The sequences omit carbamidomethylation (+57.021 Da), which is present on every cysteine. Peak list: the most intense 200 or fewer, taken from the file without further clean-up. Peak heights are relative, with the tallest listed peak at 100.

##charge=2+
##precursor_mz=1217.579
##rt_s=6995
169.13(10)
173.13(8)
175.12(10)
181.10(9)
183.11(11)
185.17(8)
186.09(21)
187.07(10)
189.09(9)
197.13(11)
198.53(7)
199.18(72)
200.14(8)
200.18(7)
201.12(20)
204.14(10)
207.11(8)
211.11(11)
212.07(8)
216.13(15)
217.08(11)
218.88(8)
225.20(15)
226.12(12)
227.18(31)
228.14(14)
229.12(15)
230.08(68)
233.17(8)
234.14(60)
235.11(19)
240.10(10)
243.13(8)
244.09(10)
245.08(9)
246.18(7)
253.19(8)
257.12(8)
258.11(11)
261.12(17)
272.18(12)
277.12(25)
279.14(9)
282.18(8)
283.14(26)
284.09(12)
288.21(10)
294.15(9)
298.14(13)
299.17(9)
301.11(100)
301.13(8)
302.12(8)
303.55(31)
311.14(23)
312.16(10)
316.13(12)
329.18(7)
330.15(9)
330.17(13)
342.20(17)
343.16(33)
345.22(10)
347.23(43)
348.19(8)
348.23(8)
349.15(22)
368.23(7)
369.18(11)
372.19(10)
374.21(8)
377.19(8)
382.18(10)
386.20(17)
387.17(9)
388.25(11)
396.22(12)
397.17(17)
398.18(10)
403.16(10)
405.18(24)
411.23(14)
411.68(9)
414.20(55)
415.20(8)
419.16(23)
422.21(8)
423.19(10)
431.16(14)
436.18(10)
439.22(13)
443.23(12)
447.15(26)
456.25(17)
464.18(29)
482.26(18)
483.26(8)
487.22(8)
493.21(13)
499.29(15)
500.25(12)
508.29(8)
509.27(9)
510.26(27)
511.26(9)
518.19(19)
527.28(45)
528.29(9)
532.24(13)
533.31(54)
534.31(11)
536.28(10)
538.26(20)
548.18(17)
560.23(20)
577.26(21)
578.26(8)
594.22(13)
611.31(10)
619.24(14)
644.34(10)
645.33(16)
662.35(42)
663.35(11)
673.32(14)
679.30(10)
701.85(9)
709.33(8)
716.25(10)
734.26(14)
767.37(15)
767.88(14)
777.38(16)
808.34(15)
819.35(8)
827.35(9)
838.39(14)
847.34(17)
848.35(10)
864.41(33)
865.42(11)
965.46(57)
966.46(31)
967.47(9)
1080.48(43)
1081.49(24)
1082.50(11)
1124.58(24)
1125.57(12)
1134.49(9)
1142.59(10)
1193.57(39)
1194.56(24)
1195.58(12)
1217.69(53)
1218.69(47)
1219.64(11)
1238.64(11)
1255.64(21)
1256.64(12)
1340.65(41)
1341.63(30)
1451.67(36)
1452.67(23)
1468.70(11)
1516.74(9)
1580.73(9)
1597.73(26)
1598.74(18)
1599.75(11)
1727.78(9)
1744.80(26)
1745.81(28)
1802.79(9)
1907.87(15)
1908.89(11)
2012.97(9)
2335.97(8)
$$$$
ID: IIDNAYFEQFLDTSDEWISK
Probability: 99%
Elemental formula: C112H160N24O37
Calculated mass: 2433.1376 Da
Share of listed intensity explained: 48%
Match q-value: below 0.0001
From protein: Beta-ketoacyl-[acyl-carrier-protein] synthase III (fabH, P68795)
Organism: Staphylococcus aureus
Stretches of unproven order: S19-K20
Fragment annotation: 234.14 [y2] | 347.23 [y3] | 533.31 [y4] | 662.35 [y5] | 777.38 [y6] | 864.41 [y7] | 965.46 [y8] | 1080.48 [y9] | 1193.57 [y10] | 1340.65 [y11] | 1468.70 [y12] | 1597.73 [y13] | 1744.80 [y14] | 1907.87 [y15] | 227.18 [b2] | 342.20 [b3] | 456.25 [b4] | 527.28 [b5] | 216.13 [y2-H2O] | 644.34 [y5-H2O] | 645.33 [y5-NH3] | 1727.78 [y14-NH3] | 439.22 [b4-NH3] | 509.27 [b5-H2O] | 510.26 [b5-NH3] | 673.32 [b6-NH3] | 1451.67 [b12-H2O] | 199.18 [a2] | 499.29 [a5] | 301.11 [int(DNA)] | 312.16 [int(LDT-H2O)] | 330.17 [int(LDT)] | 343.16 [int(IDN)] | 349.15 [int(NAY)] | 382.18 [int(AYF)] | 387.17 [int(FEQ-H2O)] | 405.18 [int(FEQ)] | 414.20 [int(IDNA)] | 431.16 [int(DEW)] | 464.18 [int(DNAY)] | 518.19 [int(SDEW)] | 200.18 [a2 iso1] | 302.12 [int(DNA) iso1] | 348.23 [y3 iso1] | 415.20 [int(IDNA) iso1] | 528.29 [b5 iso1] | 534.31 [y4 iso1] | 663.35 [y5 iso1] | 865.42 [y7 iso1] | 966.46 [y8 iso1] | 967.47 [y8 iso2] | 1081.49 [y9 iso1] | 1082.50 [y9 iso2] | 1194.56 [y10 iso1] | 1195.58 [y10 iso2] | 1452.67 [b12-H2O iso1] | 1598.74 [y13 iso1] | 1745.81 [y14 iso1]

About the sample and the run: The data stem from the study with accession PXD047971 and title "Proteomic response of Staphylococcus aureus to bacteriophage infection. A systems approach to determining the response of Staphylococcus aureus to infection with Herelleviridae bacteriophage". The sample was prepared from Staphylococcus aureus. Sample details: strain: SA191REV (sequence type 239); material: cells; medium: LB. Digestion was done with trypsin. These spectra were measured on Q Exactive HF.